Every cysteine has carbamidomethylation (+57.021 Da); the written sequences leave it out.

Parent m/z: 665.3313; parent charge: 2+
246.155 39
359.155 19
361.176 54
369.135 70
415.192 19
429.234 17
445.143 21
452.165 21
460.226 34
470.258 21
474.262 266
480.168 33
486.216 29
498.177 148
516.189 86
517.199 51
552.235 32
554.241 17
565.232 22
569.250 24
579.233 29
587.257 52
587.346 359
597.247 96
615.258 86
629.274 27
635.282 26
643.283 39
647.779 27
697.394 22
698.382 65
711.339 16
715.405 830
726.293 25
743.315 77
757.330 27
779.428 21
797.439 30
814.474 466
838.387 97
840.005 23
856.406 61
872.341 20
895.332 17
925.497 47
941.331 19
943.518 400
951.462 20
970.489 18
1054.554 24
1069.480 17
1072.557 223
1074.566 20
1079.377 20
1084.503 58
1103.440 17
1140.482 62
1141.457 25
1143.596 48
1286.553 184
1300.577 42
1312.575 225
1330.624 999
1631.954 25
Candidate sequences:
- EGAEEVQILDAR: 99%
Mods: none; Molecular formula: C55H92N16O22; Calculated mass: 1328.6572 Da; Bond coverage: 9 of 11; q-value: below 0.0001
Matched peaks: y2 246.16; y3 361.18; b4-H2O 369.14; int. EVQI 470.26; y4 474.26; int. EEVQ 486.22; b5-H2O 498.18; b5 516.19; y5 587.35; b6-H2O 597.25; b6 615.26; y6-H2O 697.39; y6-NH3 698.38; y6 715.41; b7-NH3 726.29; b7 743.32; y7-NH3 797.44; y7 814.47; b8-H2O 838.39; b8 856.41; y8-H2O 925.50; y8 943.52; b9-H2O 951.46; y9-H2O 1054.55; y9 1072.56; b10 1084.50; y10 1143.60

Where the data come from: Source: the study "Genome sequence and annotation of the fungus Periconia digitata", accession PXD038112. This sample is of Periconia digitata origin. Conditions of this sample: strain: Y3 (CNCM I-4278); material: mycelium. Digestion enzyme: trypsin. Instrument used: timsTOF Pro.